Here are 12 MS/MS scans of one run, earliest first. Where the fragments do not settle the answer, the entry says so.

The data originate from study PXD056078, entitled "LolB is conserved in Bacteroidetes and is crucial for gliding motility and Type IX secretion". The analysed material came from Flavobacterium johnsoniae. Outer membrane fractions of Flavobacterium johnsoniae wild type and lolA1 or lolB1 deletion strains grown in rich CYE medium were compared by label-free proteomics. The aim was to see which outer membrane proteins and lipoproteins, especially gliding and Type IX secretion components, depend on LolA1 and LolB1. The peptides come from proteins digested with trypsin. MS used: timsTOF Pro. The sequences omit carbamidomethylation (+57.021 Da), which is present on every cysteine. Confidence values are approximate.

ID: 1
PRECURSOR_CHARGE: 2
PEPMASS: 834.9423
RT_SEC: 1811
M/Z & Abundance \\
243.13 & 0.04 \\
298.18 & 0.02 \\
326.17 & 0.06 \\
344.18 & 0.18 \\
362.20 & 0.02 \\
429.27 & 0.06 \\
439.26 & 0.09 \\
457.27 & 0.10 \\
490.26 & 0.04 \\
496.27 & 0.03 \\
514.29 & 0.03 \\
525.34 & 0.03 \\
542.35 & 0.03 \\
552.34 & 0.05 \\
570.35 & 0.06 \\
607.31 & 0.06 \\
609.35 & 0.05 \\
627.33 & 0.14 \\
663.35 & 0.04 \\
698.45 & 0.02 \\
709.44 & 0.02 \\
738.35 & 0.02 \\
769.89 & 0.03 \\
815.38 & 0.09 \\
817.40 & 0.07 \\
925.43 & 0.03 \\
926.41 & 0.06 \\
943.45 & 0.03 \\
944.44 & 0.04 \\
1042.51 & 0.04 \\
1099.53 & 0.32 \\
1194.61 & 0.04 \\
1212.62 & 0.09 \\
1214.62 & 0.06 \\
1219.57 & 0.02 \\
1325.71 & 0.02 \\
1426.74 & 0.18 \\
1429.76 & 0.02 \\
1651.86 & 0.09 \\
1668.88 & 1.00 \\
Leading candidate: IETIIGVQGMHQTNK - 0.50; alternatively IETILGVQGMHQTNK - 0.50
These differ only by I and L, which have the same mass.
Peak annotations under the best match: b2 (243.13) | b3-H2O (326.17) | b3 (344.18) | y3 (362.20) | a4 (429.27) | b4-H2O (439.26) | b4 (457.27) | y4 (490.26) | a5 (542.35) | b5-H2O (552.34) | b5 (570.35) | b6-H2O (609.35) | y5 (627.33) | y12++ (663.35) | y14-NH3++ (769.89) | y7 (815.38) | y8-H2O (925.43) | y8-NH3 (926.41) | y8 (943.45) | y9 (1042.51) | y10 (1099.53) | y11-H2O (1194.61) | y11 (1212.62) | y12 (1325.71) | y13 (1426.74) | precursor (1668.88)

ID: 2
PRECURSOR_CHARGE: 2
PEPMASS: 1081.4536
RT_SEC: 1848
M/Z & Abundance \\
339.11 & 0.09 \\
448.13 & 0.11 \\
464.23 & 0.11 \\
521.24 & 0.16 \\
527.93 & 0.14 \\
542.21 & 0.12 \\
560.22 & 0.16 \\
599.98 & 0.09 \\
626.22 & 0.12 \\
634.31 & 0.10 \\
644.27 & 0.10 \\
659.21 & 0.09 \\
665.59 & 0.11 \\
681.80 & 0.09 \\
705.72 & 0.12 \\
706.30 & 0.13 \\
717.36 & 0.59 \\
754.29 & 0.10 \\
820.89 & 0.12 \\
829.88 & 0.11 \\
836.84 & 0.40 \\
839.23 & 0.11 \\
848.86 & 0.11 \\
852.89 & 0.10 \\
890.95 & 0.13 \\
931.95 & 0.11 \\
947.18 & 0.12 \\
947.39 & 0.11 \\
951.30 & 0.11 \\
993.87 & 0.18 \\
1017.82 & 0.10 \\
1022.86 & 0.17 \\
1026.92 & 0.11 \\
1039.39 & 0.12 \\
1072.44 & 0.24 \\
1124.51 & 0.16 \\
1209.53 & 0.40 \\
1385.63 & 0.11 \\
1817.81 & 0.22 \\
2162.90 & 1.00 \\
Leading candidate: DDDTITEYSCSGTPVDCVK - 0.60; alternatively anything else - 0.40
Peak annotations: y4 (521.24) | b5-H2O (542.21) | b5 (560.22) | y6 (717.36) | precursor-H2O++ (1072.44) | y11 (1209.53)

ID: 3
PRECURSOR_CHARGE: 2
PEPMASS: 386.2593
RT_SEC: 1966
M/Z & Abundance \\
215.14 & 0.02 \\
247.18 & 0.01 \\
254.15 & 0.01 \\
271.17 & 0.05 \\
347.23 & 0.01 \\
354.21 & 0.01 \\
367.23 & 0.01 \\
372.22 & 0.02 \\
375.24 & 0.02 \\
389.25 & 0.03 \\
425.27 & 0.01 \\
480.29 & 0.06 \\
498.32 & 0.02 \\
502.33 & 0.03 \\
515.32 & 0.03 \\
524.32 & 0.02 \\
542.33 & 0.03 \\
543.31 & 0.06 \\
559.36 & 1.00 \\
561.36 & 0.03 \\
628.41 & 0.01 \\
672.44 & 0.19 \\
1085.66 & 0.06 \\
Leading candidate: VIGITLR - 0.99
Mass error: +3.4 ppm
Intensity explained: 78%
Protein's organism: Flavobacterium johnsoniae
Residues the ladder does not order: T5-R7
Peak annotations: internal IT (215.14) | y2-NH3 (271.17) | y3-NH3 (372.22) | y3 (389.25) | y4 (502.33) | y5-NH3 (542.33) | y5 (559.36) | y6 (672.44)

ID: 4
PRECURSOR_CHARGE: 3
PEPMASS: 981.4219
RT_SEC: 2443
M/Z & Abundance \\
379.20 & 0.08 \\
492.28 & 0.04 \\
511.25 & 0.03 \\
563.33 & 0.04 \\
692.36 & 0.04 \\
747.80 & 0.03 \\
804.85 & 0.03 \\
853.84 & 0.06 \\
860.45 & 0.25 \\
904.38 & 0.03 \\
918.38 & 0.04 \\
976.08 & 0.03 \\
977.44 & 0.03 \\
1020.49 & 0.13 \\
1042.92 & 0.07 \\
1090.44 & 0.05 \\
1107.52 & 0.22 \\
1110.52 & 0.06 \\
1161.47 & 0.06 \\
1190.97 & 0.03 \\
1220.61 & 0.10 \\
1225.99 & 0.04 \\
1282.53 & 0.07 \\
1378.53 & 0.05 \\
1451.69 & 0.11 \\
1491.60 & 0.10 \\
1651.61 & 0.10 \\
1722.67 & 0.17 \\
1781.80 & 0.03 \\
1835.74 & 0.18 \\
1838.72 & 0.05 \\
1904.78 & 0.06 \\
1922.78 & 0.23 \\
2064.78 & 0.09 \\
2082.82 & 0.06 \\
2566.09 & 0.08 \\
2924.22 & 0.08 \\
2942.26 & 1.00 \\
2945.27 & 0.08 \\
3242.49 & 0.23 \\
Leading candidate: DEQGRENCTACGLCALSCPAEAITMK - 0.99
Mass error: -2.0 ppm
Intensity explained: 79%
Protein's organism: Flavobacterium johnsoniae
Residues the ladder does not order: D1-C8, C11-G12, P19-A20, T24-K26
Peak annotations: y3 (379.20) | y4 (492.28) | y5 (563.33) | y6 (692.36) | y8 (860.45) | b16++ (918.38) | y18++ (977.44) | y9 (1020.49) | b9 (1090.44) | y10 (1107.52) | b10 (1161.47) | y11 (1220.61) | b22++ (1225.99) | b23++ (1282.53) | b12 (1378.53) | y13 (1451.69) | b13 (1491.60) | b14 (1651.61) | b15 (1722.67) | y16 (1781.80) | b16 (1835.74) | b17-H2O (1904.78) | b17 (1922.78) | b18-H2O (2064.78) | b18 (2082.82) | precursor (2942.26)

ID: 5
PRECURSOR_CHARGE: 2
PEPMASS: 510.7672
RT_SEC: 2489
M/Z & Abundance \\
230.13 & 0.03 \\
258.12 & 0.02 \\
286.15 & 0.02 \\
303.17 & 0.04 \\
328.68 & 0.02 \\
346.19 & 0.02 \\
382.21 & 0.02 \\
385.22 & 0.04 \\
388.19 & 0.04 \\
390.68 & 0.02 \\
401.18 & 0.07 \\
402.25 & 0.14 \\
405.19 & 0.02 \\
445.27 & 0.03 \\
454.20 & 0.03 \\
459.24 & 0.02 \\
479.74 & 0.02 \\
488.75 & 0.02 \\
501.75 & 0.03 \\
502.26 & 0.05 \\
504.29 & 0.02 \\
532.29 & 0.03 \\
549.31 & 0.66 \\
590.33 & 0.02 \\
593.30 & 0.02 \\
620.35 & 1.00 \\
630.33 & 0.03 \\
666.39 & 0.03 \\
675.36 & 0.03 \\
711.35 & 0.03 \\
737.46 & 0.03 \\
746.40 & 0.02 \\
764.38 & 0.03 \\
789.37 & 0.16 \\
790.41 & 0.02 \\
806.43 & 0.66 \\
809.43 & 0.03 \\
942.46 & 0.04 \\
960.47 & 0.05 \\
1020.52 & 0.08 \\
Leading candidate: DVWAFVQR - 0.99
Mass error: +1.0 ppm
Intensity explained: 75%
Protein's organism: Flavobacterium johnsoniae
Residues the ladder does not order: D1-V2, Q7-R8
Peak annotations: internal WA-CO (230.13) | internal WA (258.12) | y2-NH3 (286.15) | y2 (303.17) | y3-NH3 (385.22) | b3 (401.18) | y3 (402.25) | internal WAF (405.19) | b4-H2O (454.20) | y4-NH3 (532.29) | y4 (549.31) | y5 (620.35) | y6 (806.43)

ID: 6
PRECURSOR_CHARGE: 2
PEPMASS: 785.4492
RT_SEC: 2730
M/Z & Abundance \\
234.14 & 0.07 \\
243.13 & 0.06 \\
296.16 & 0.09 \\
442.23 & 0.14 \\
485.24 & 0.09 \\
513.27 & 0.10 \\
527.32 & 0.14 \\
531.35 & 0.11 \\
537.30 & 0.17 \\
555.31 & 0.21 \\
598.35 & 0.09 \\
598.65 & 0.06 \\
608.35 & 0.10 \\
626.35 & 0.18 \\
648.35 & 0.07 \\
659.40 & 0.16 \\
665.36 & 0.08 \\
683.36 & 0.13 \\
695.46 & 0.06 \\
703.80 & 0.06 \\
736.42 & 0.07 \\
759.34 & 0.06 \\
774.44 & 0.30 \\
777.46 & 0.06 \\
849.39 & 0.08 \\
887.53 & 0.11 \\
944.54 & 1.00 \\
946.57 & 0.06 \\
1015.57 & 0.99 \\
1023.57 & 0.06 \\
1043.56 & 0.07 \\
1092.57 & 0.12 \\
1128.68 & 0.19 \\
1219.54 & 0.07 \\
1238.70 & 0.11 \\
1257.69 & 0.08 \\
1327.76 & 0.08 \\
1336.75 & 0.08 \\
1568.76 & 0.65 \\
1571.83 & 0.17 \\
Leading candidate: ELAQLAGIDQALISK - 0.99
Mass error: +4.1 ppm
Intensity explained: 70%
Protein's organism: Flavobacterium johnsoniae
Residues the ladder does not order: E1-L2, A3-Q4, A11-I13, S14-K15
Peak annotations: y2 (234.14) | b2 (243.13) | b3-H2O (296.16) | b4 (442.23) | y5 (531.35) | b5-H2O (537.30) | b5 (555.31) | a6 (598.35) | b6-H2O (608.35) | b6 (626.35) | y6 (659.40) | b7-H2O (665.36) | b7 (683.36) | y7 (774.44) | y8 (887.53) | y9 (944.54) | y10 (1015.57) | b11-H2O (1092.57) | y11 (1128.68) | y12-H2O (1238.70) | y13 (1327.76) | b13 (1336.75)

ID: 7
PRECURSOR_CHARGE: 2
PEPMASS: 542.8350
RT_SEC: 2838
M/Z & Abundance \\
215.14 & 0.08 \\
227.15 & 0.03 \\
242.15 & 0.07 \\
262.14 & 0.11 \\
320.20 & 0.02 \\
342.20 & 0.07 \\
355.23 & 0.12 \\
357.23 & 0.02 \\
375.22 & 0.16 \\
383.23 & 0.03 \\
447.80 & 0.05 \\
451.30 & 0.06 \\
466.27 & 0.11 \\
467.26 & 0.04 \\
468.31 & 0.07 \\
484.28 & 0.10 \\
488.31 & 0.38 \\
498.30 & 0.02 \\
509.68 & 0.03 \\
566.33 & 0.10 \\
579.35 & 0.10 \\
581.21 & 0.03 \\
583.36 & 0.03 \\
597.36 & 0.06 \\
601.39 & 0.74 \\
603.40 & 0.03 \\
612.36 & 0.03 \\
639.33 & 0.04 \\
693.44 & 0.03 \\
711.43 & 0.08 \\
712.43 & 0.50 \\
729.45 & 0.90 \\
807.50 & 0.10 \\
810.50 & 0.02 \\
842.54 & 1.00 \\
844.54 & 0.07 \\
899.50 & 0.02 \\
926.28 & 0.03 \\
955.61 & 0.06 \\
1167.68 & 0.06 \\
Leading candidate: EIIQLLLDK - 0.99
Mass error: +1.4 ppm
Intensity explained: 81%
Protein's organism: Flavobacterium johnsoniae
Residues the ladder does not order: E1-I2, D8-K9
Peak annotations: a2 (215.14) | internal IQ (242.15) | y2 (262.14) | internal LLD (342.20) | internal IIQ (355.23) | y3 (375.22) | b4-H2O (466.27) | b4-NH3 (467.26) | b4 (484.28) | y4 (488.31) | b5-H2O (579.35) | b5 (597.36) | y5 (601.39) | y6-NH3 (712.43) | y6 (729.45) | y7 (842.54)

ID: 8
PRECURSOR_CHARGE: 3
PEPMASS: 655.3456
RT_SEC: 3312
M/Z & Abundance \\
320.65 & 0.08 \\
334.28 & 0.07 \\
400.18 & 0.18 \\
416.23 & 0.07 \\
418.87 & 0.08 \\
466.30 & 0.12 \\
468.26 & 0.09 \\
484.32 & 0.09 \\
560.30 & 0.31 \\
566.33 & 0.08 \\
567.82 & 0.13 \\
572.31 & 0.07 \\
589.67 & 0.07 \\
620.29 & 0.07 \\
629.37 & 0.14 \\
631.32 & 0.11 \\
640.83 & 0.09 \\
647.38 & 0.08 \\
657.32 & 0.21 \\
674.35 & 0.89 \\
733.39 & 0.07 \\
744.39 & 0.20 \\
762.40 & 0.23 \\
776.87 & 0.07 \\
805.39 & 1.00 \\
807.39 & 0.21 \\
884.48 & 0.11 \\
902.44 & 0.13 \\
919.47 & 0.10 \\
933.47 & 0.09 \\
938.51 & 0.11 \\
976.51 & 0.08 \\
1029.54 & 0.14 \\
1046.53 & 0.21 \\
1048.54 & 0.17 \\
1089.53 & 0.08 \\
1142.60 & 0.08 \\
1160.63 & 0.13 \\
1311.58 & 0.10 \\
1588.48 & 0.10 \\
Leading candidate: VGLTLYDLGNIMNGDIQK - 0.90
Mass error: +3.3 ppm
Intensity explained: 61%
Protein's organism: Flavobacterium johnsoniae
Residues the ladder does not order: V1-L5, G9-N10, G14-K18
Peak annotations: internal DLGN (400.18) | b5-H2O (466.30) | b5 (484.32) | y5 (560.30) | b6-H2O (629.37) | b6 (647.38) | y6-NH3 (657.32) | y6 (674.35) | b7-H2O (744.39) | b7 (762.40) | y7 (805.39) | b10-NH3 (1029.54) | b10 (1046.53) | y10 (1089.53) | b11-NH3 (1142.60)

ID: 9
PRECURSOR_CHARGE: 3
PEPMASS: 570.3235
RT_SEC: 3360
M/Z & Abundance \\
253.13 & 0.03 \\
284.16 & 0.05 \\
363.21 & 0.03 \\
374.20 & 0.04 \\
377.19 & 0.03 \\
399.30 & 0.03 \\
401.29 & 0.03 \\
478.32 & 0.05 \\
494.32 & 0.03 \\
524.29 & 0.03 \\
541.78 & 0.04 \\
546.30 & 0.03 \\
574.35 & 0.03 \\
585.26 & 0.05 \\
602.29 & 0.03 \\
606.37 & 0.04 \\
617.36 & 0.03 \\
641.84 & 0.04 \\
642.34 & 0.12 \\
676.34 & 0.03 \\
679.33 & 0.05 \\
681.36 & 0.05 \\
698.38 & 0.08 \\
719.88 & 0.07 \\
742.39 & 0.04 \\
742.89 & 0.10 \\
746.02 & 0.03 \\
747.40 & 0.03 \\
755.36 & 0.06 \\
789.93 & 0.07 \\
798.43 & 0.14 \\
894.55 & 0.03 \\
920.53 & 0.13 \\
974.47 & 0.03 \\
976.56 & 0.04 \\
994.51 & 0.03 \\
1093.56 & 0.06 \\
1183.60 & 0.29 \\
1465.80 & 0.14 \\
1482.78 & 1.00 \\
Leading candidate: LISAALLTHNGKIDDK - 0.45; alternatively anything else - 0.55
Peak annotations: b11++ (546.30) | y13++ (698.38) | y15-NH3++ (789.93) | y15++ (798.43) | y14 (1482.78)

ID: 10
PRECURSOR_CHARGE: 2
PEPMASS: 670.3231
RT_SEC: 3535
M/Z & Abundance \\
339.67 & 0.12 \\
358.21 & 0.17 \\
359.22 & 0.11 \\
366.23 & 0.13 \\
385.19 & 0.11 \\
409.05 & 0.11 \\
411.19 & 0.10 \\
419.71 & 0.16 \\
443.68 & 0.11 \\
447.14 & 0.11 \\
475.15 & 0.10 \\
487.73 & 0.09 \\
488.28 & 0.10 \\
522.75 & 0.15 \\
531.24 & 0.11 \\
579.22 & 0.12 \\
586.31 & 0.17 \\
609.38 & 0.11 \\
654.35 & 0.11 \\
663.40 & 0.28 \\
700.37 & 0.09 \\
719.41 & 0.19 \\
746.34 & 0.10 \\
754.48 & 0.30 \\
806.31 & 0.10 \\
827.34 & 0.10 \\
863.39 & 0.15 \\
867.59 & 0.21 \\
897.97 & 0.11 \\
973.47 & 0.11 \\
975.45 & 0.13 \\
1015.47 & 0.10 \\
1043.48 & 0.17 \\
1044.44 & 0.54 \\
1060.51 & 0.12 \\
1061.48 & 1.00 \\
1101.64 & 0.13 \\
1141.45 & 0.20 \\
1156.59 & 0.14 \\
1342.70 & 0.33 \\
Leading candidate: LPFLDNCNSLF - 0.75; alternatively LPFIDNCNSLF - 0.15
These differ only by I and L, which have the same mass.
Peak annotations under the best match: b3 (358.21) | b6 (700.37) | b9-H2O (1043.48) | b9-NH3 (1044.44) | b9 (1061.48)

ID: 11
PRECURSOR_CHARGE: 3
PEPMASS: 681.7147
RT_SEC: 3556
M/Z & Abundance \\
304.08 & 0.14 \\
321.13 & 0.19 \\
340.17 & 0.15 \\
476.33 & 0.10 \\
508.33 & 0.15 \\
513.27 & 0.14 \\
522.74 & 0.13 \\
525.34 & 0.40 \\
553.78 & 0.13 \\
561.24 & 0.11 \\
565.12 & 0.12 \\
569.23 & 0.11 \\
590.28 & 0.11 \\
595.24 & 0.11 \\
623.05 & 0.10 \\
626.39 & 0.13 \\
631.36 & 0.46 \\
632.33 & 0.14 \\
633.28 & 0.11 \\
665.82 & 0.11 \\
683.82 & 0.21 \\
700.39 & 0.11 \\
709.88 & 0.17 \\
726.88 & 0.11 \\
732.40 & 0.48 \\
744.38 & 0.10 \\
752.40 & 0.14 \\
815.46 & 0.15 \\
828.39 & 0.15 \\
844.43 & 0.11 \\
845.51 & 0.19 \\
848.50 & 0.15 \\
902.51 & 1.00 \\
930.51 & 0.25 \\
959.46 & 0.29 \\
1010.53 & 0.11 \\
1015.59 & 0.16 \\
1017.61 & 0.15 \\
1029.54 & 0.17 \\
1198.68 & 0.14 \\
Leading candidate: AIINITGMDVLGLTNQLTR - 0.90
Mass error: +1.4 ppm
Intensity explained: 37%
Residues the ladder does not order: A1-I5, G7-V10, G12-L13, N15-R19
Peak annotations: b5 (525.34) | b6 (626.39) | y5 (631.36) | y6 (732.40) | y8 (902.51) | b10-H2O (1010.53) | y9 (1015.59)

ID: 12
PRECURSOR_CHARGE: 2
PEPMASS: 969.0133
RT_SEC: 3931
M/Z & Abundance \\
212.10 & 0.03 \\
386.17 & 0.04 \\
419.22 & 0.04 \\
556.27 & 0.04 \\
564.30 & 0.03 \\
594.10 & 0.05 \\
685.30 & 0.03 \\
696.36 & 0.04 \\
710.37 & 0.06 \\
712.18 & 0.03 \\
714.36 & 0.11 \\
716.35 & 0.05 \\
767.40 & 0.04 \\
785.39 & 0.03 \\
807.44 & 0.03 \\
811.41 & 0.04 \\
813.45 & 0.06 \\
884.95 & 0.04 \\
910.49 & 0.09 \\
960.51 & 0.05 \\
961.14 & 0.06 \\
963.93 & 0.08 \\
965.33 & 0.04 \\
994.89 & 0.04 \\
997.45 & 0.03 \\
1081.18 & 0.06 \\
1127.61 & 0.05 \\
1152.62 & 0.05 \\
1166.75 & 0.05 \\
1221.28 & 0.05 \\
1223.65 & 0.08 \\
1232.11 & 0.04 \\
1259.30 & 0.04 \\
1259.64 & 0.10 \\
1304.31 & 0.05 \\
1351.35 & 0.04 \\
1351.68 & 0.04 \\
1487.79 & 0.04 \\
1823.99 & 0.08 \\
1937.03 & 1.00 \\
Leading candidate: LGTAEEIAELVTFLSSEK - 0.90
Mass error: +4.1 ppm
Intensity explained: 21%
Residues the ladder does not order: L1-I7, E9-L10, F13-L14, S15-K18
Peak annotations: b7-H2O (696.36) | y6 (710.37) | b7 (714.36) | b8-H2O (767.40) | b8 (785.39) | y7 (811.41) | y8 (910.49) | precursor-NH3++ (960.51) | y10 (1152.62) | y11 (1223.65) | b14 (1487.79)